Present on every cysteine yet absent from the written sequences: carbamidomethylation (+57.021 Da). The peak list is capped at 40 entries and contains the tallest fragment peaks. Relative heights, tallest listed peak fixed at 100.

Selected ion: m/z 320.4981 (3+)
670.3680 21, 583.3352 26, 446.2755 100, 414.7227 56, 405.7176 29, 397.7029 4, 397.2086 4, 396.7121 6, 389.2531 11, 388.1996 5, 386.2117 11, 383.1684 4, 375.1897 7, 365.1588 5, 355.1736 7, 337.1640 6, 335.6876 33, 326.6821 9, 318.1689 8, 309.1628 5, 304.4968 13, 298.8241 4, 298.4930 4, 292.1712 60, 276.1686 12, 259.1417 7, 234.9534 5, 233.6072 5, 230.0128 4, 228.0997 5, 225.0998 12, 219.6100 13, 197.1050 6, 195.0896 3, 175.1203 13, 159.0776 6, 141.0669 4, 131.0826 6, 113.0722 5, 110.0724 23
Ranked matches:
1. MGTSHGITR 99%
Theoretical neutral mass: 958.4654 Da | Backbone bonds with an ion: 8 of 8 | Order taken from the database: none
Explained peaks:
* 110.0724 = immonium H
* 131.0826 = internal-GT-CO
* 141.0669 = internal-GT-H2O
* 159.0776 = internal-GT
* 175.1203 = y1+
* 195.0896 = internal-HG
* 197.1050 = internal-SH-CO
* 225.0998 = internal-SH
* 259.1417 = y2-NH3+
* 276.1686 = y2+
* 292.1712 = y5++
* 326.6821 = y6-H2O++
* 335.6876 = y6++
* 383.1684 = internal-GTSH
* 386.2117 = y7++
* 389.2531 = y3+
* 405.7176 = y8-H2O++
* 414.7227 = y8++
* 446.2755 = y4+
* 583.3352 = y5+
* 670.3680 = y6+

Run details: In terms of species, the sample is from Homo sapiens. The fragments were produced by HCD.